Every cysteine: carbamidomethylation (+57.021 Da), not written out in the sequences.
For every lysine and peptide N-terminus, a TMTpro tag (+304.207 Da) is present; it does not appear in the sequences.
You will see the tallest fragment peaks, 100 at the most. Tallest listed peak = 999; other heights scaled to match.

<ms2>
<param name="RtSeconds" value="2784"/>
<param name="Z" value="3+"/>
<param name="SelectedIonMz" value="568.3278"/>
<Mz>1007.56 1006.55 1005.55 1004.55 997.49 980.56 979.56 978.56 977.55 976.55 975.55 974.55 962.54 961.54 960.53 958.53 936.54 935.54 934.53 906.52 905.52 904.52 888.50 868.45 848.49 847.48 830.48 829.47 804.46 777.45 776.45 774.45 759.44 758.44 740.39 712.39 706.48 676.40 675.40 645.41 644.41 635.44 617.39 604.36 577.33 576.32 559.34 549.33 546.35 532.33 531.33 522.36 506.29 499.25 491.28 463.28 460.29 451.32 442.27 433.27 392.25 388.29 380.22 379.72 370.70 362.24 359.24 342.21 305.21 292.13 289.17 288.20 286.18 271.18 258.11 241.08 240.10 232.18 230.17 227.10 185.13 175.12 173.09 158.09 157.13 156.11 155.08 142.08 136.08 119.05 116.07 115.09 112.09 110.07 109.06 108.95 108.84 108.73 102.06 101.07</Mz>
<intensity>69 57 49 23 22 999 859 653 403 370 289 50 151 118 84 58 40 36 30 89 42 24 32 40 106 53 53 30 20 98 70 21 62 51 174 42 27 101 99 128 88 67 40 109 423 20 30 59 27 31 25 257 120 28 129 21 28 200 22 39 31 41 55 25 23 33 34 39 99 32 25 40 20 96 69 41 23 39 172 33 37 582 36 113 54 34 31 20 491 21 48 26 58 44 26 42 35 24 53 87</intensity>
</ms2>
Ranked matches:
1) SNAYQEAIAK, probability 0.99
PTMs: only the fixed ones | Molecular formula: C63[13C]14H125N15[15N]4O23 | Mass error: +4.0 ppm | Intensity explained: 21% | Neutral mass: 1701.962 Da | Residues whose order the peaks leave open: none
Fragment matches: 451.32 y1 | 522.36 y2 | 635.44 y3 | 706.48 y4 | 392.25 b1 | 506.29 b2 | 577.33 b3 | 740.39 b4 | 868.45 b5 | 997.49 b6 | 549.33 a3 | 712.39 a4 | 101.07 imm Q | 102.06 imm E | 136.08 imm Y | 305.21 intact tag
Likely co-fragmented peptide: GELATALR [z=2] - 175.12 y1 | 288.20 y2 | 359.24 y3 | 460.29 y4 | 491.28 b2 | 531.33 y5 | 604.36 b3 | 644.41 y6 | 675.40 b4 | 776.45 b5 | 847.48 b6

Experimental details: Organism of origin: Arabidopsis thaliana. The sample: material: seedlings; medium: MS solid medium. Digestion protease: trypsin. Mass spectrometer: Q Exactive HF. Fragmentation method: HCD.